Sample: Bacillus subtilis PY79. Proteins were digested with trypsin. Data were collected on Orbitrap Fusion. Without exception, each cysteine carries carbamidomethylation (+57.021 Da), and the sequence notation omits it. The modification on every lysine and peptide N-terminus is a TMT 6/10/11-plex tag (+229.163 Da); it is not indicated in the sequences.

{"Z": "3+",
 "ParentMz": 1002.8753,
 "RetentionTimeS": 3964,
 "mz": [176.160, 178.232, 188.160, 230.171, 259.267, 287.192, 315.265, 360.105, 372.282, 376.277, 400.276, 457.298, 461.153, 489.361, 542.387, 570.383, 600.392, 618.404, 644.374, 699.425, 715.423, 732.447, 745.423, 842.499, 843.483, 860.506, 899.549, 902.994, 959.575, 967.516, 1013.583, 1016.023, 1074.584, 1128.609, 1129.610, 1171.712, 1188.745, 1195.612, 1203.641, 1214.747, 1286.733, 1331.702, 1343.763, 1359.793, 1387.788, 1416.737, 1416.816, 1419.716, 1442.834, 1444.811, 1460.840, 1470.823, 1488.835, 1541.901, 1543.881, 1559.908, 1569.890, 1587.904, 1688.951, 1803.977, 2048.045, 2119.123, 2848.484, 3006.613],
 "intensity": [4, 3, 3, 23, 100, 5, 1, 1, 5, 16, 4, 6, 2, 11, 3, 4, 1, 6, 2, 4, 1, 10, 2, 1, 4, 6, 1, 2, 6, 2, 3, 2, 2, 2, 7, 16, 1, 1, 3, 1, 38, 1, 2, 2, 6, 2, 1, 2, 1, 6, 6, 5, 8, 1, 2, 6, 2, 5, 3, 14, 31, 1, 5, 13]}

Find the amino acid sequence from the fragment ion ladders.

In neutral form, the 3+ precursor at m/z 1002.8753 has a mass of 3005.604 Da.

y series, C-terminal end first, starting from the mass of water plus a proton (19.018):
y1 376.277: +357.259 = K(+229.16)
y2 489.361: +113.084 = L/I
y3 618.404: +129.043 = E
y4 732.447: +114.043 = N
y5 860.506: +128.059 = Q
y6 959.575: +99.069 = V
y8 1203.641: +244.066 = possibly D + E
y10 1419.716: +216.075 = possibly D + T, or E + S
The last y ion falls 1586.90 short of MH+, which corresponds to a gap, left open

Beginning at a proton (1.007), read the b ions from the N-terminus:
b1 287.192: +286.185 = G with the terminal +229.16
b2 400.276: +113.084 = L/I
b3 457.298: +57.022 = G
b4 570.383: +113.085 = L/I
b5 699.425: +129.042 = E
b7 1171.712: +472.287 = possibly D + K(+229.16)
b8 1286.733: +115.021 = D
b9 1387.788: +101.055 = T
b10 1488.835: +101.047 = T
b11 1587.904: +99.069 = V
b12 1688.951: +101.047 = T
b13 1803.977: +115.026 = D
b15 2048.045: +244.068 = possibly D + E

Together the steps give GLGLE[472.287]DTTVTD[244.068]VQNELK, with each open stretch written as its mass. Each L may be isoleucine.

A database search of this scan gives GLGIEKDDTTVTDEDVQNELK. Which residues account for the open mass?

472.287 = K[+229.1629]D (calculated 472.285)
244.068 = ED (calculated 244.070)
Its calculated mass is 3005.601 Da, and the precursor gives 3005.604.

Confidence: 0.99
Ion assignments:
230.171  cleaved tag
287.192  b1
360.105  internal DED
372.282  a2
376.277  y1
400.276  b2
457.298  b3
461.153  internal TDED
489.361  y2
542.387  a4
570.383  b4
600.392  y3-H2O
618.404  y3
699.425  b5
715.423  y4-NH3
732.447  y4
842.499  y5-H2O
843.483  y5-NH3
860.506  y5
959.575  y6
1016.023  b15-NH3++
1171.712  b7
1203.641  y8
1286.733  b8
1359.793  a9
1387.788  b9
1419.716  y10
1460.840  a10
1470.823  b10-H2O
1488.835  b10
1559.908  a11
1569.890  b11-H2O
1587.904  b11
1688.951  b12
1803.977  b13
2048.045  b15
3006.613  precursor